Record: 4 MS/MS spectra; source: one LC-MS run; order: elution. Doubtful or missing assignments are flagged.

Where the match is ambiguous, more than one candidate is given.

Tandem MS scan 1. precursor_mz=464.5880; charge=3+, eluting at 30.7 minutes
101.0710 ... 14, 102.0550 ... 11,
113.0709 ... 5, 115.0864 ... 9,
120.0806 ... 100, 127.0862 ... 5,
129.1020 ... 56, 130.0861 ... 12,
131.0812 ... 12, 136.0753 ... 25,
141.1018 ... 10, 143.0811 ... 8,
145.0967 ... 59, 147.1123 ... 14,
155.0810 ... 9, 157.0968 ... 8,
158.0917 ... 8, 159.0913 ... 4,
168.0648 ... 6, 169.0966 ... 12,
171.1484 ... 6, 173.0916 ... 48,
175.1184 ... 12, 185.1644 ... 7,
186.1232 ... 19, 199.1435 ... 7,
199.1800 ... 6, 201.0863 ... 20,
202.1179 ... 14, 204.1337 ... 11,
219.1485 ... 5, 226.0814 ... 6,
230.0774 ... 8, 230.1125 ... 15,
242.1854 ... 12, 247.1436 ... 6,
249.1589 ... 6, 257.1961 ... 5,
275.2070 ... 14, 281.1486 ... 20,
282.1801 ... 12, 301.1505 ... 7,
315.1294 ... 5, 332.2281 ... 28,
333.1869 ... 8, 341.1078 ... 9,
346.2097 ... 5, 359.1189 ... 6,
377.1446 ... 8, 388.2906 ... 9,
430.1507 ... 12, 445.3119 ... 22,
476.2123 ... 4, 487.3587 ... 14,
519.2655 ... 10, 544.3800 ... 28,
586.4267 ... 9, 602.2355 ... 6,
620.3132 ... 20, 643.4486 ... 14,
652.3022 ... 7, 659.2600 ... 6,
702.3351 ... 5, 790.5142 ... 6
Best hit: TAAENDFVVLK(cam)K, about even / TAAE(cam)NDFVVLKK, less likely / (cam)-TAAENDFVVLKK, less likely / TAAEND(cam)FVVLKK, less likely
Same sequence; the site is what is uncertain.
Identified fragments, taking the likeliest candidate: 120.0806 is imm. F | 145.0967 is a2 | 129.1020 is y1-H2O | 173.0916 is b2 | 332.2281 is y2 | 544.3800 is y4 | 445.3119 is y3 | 643.4486 is y5 | 147.1123 is y1 | 130.0861 is y1-NH3 | 102.0550 is imm. E | 155.0810 is b2-H2O | 341.1078 is int. END-H2O | 377.1446 is int. NDF | 359.1189 is int. END | 790.5142 is y6 | 602.2355 is b6 | 315.1294 is int. AEN | 346.2097 is int. FVV | 476.2123 is int. NDFV

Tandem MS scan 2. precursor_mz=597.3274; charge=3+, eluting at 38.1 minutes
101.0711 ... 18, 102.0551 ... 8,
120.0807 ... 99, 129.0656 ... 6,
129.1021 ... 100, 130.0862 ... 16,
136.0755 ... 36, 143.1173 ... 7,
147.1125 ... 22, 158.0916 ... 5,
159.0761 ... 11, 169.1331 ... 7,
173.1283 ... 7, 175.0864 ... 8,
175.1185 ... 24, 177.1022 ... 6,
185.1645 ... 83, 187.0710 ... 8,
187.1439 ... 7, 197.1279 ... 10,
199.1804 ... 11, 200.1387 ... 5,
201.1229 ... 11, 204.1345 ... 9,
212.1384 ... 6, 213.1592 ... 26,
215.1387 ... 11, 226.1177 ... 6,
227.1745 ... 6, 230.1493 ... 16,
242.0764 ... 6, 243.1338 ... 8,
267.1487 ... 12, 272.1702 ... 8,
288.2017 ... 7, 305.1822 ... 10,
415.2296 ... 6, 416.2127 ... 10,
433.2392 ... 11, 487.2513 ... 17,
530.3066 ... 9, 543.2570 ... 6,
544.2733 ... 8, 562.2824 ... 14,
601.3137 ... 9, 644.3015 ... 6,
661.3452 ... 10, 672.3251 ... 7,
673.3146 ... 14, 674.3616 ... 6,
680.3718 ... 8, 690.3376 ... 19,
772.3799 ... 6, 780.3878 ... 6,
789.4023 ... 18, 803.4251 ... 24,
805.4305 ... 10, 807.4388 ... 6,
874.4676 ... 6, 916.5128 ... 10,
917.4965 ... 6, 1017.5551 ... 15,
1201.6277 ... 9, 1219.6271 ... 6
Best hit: VLETKW(ox)TLLQEQGTK, highly likely
Cleavages seen: 11 of 14
Order not shown by the fragments: V1-L2, E3-T4, G13-T14
Identified fragments: 129.1021 is y1-H2O | 185.1645 is a2 | 213.1592 is b2 | 803.4251 is y7 | 147.1125 is y1 | 690.3376 is y6 | 101.0711 is imm. Q | 789.4023 is y13++ | 130.0862 is y1-NH3 | 230.1493 is y2-H2O | 1017.5551 is y9 | 562.2824 is y5 | 673.3146 is y6-NH3 | 433.2392 is y4 | 916.5128 is y8 | 416.2127 is y4-NH3 | 305.1822 is y3 | 1201.6277 is y10-H2O | 601.3137 is y10-H2O++ | 102.0551 is imm. E | 544.2733 is y5-H2O | 672.3251 is y6-H2O | 1219.6271 is y10 | 415.2296 is y4-H2O | 674.3616 is y11++ | 874.4676 is b7

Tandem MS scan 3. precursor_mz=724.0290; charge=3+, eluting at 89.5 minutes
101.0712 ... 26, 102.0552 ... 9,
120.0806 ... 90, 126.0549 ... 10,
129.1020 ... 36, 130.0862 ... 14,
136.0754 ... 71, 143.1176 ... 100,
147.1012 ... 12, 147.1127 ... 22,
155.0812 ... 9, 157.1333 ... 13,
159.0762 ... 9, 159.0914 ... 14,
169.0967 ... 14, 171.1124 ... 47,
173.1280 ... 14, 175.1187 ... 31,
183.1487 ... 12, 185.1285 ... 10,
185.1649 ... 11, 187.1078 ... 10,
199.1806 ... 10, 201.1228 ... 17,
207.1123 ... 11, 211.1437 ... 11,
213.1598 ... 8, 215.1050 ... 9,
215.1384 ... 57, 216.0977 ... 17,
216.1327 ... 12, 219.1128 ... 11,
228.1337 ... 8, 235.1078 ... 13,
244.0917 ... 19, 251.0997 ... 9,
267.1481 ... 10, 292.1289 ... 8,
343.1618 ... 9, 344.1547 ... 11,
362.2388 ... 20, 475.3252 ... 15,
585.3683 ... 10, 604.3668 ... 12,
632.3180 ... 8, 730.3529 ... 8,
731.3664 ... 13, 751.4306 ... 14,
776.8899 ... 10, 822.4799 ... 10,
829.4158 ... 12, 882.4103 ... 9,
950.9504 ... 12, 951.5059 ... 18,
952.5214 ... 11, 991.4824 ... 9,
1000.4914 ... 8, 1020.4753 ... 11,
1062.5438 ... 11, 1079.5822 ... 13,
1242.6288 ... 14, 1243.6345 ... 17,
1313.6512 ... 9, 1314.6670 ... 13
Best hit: GIVDQSQ(deam)QAYQEAFEISKK, less likely / GIVDQSQQ(deam)AYQEAFEISKK, less likely / GIVDQ(deam)SQQAYQEAFEISKK, less likely / GIVDQSQQAYQEAFEISKK with an M+1 precursor, less likely
Identified fragments, taking the likeliest candidate: 143.1176 is a2 | 120.0806 is imm. F | 136.0754 is imm. Y | 171.1124 is b2 | 129.1020 is y1-H2O | 101.0712 is imm. Q | 147.1127 is y1 | 362.2388 is y3 | 244.0917 is int. DQ | 951.5059 is y8 | 201.1228 is int. IS | 1243.6345 is y10 isotope | 216.0977 is int. QS | 475.3252 is y4 | 1242.6288 is y10 | 173.1280 is int. IS-CO | 751.4306 is y6 | 130.0862 is y1-NH3 | 235.1078 is int. AY | 1079.5822 is y9 | 829.4158 is y14++ | 604.3668 is y5 | 950.9504 is y16++ | 216.1327 is int. SK | 185.1649 is int. IV-CO | 207.1123 is int. AY-CO | 1062.5438 is y9-NH3 | 219.1128 is int. AF | 822.4799 is y7 | 776.8899 is y13-H2O++ | 343.1618 is int. VDQ | 991.4824 is y17-H2O++ | 102.0552 is imm. E | 1313.6512 is y11 | 213.1598 is int. IV | 292.1289 is int. YQ | 1000.4914 is y17++

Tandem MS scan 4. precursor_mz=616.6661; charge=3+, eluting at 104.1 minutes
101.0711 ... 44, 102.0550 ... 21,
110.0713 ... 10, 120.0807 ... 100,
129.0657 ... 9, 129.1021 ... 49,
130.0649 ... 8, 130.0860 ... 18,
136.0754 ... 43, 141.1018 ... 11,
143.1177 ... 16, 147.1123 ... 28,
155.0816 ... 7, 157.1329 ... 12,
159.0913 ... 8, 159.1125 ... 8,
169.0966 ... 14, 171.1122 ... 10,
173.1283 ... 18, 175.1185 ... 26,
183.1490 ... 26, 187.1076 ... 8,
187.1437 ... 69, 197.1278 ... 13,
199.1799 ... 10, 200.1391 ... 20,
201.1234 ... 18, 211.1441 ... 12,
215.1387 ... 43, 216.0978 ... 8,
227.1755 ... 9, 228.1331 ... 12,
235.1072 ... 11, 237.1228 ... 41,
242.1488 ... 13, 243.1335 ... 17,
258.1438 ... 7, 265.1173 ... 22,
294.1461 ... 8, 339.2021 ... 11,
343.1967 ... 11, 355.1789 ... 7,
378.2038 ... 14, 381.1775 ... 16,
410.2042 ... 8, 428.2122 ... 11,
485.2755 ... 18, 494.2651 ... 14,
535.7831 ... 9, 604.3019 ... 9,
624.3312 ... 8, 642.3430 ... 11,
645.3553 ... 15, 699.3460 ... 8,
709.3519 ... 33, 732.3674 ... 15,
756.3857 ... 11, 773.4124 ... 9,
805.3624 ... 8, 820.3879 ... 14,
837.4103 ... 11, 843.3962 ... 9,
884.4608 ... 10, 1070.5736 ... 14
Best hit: TLQALEIELQSQLAM(diox)K, about even
Identified fragments: 187.1437 is a2 | 129.1021 is y1-H2O | 101.0711 is imm. Q | 215.1387 is b2 | 709.3519 is y6 | 147.1123 is y1 | 102.0550 is imm. E | 130.0860 is y1-NH3 | 381.1775 is y3 | 494.2651 is y4 | 820.3879 is y7-NH3 | 197.1278 is b2-H2O | 837.4103 is y7 | 343.1967 is b3 | 410.2042 is y7-H2O++ | 355.1789 is y6++

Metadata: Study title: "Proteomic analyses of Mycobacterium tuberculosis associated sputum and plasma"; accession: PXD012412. Species listed for the study: Mycobacterium tuberculosis and Homo sapiens. The peptides result from digestion with trypsin. The measurements used Q Exactive as the mass spectrometer and HCD for fragmentation.